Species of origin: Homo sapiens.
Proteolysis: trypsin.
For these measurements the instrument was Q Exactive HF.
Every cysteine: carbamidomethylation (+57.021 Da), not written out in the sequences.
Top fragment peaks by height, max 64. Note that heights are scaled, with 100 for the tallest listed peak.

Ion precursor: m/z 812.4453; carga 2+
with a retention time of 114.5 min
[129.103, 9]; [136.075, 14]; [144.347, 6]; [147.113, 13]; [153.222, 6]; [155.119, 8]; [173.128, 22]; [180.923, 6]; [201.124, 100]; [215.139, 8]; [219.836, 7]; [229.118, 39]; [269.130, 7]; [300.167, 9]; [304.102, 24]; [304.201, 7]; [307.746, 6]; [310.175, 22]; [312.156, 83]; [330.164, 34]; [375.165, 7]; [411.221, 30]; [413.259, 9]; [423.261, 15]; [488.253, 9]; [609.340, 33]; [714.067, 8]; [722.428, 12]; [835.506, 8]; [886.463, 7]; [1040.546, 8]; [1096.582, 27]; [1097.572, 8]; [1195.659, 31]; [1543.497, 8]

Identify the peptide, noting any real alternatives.
DITVVCTLLWLYK (prob. 0.99)

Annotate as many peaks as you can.
y1-H2O at 129.10, imm Y at 136.08, y1 at 147.11, a2 at 201.12, internal-IT at 215.14, b2 at 229.12, y2 at 310.18, b3-H2O at 312.16, b3 at 330.16, b4-H2O at 411.22, y3 at 423.26, internal-CTLL at 488.25, y4 at 609.34, y5 at 722.43, y6 at 835.51, y8 at 1096.58, y9 at 1195.66

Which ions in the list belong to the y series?
y1, y2, y3, y4, y5, y6, y8 and y9.

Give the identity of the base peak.
m/z 201.124 is identified as a2, representing the first 2 residues (DI), charge 1+, minus CO.

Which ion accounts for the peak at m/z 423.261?
Assignment for m/z 423.261: y3, i.e. the last 3 residues (LYK), charge 1+.

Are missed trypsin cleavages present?
No site was missed.